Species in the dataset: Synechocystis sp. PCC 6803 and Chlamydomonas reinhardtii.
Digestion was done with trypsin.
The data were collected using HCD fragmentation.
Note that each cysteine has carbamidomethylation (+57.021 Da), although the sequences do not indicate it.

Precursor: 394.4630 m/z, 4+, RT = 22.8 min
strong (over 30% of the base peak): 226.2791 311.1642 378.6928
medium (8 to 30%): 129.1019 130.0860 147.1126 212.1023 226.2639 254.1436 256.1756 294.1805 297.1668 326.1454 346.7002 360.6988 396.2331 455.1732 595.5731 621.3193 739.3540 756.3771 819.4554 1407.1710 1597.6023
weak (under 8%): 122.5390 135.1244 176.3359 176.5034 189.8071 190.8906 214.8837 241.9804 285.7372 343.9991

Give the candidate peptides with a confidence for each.
VRHNNVVPNNHFK (confidence 99%)

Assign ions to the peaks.
- 129.1019: y1-18
- 130.0860: y1-17
- 147.1126: y1
- 212.1023: PN internal
- 254.1436: b4^2+
- 256.1756: b2
- 294.1805: y2
- 311.1642: b5^2+
- 326.1454: PNN internal
- 360.6988: b6^2+
- 378.6928: y6^2+
- 621.3193: b5
- 739.3540: y6-17
- 756.3771: y6
- 819.4554: b7

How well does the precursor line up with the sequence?
From the calculated m/z, 394.4629, an error of +0.2 ppm follows.

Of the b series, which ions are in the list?
b2, b4, b5, b6 and b7.

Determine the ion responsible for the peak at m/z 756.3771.
At m/z 756.3771: y6, corresponding to the last 6 residues (PNNHFK), charge 1+.

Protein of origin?
60S ribosomal protein L13 (CHLRE_14g630100v5, A8IUV7, Chlamydomonas reinhardtii), residues 2 to 14.